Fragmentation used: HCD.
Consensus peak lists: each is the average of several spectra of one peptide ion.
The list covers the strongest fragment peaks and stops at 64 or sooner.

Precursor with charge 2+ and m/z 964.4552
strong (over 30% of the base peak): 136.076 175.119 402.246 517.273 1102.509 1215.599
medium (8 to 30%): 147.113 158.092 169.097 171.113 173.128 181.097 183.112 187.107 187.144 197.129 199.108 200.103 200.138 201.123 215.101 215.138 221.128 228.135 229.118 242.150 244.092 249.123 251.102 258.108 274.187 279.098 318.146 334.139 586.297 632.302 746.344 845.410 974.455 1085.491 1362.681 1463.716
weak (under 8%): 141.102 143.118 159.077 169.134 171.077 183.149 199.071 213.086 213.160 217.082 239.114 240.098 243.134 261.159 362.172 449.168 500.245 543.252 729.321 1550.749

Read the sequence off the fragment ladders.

Taking the precursor at m/z 964.4552 with its charge of 2+, we get a neutral mass of 1926.896 Da.

From the C-terminus, the y series, with water plus one proton (19.018) as its origin:
y1 175.119: +156.101 = R
y2 274.187: +99.068 = V
y3 402.246: +128.059 = Q
y4 517.273: +115.027 = D
y5 632.302: +115.029 = maybe D
y6 746.344: +114.042 = N
y7 845.410: +99.066 = V
y8 974.455: +129.045 = E
y9 1102.509: +128.054 = Q
y10 1215.599: +113.090 = L/I
y12 1463.716: +248.117 = possibly F + T (order not shown)
y13 1550.749: +87.033 = S
What remains between the final y ion and the whole peptide (MH+)? 377.15 = a gap, not read here

The steps fix <377.15>S<248.117>LQEVN<115.029>DQVR, where a mass stands for residues that they leave open. L is written for L/I.

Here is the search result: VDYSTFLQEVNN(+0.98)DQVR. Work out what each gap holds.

377.15 Da is VDY, whose residues add up to 377.159.
248.117 Da is TF, whose residues add up to 248.116.
115.029 Da is N(+0.98), whose residues add up to 115.027.
The whole peptide comes to 1926.896 Da, against 1926.896 measured.

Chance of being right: 98%
Ion assignments: {"imm(Y)": 136.08, "y(1)-NH3": 158.09, "y(1)": 175.12, "a(2)": 187.11, "int. QV-CO": 200.14, "int. EV-CO": 201.12, "b(2)": 215.10, "int. TF-CO": 221.13, "int. QV": 228.14, "int. EV": 229.12, "int. QE-H2O": 240.10, "int. LQ": 242.15, "int. DQ": 244.09, "int. TF": 249.12, "int. YS": 251.10, "int. QE": 258.11, "int. FL": 261.16, "y(2)": 274.19, "int. DY": 279.10, "y(3)": 402.25, "y(4)-NH3": 500.25, "y(4)": 517.27, "y(9)-NH3²⁺": 543.25, "y(5)": 632.30, "y(6)-NH3": 729.32, "y(6)": 746.34, "y(7)": 845.41, "y(8)": 974.46, "y(9)-NH3": 1085.49, "y(9)": 1102.51, "y(10)": 1215.60, "y(12)": 1463.72, "y(13)": 1550.75}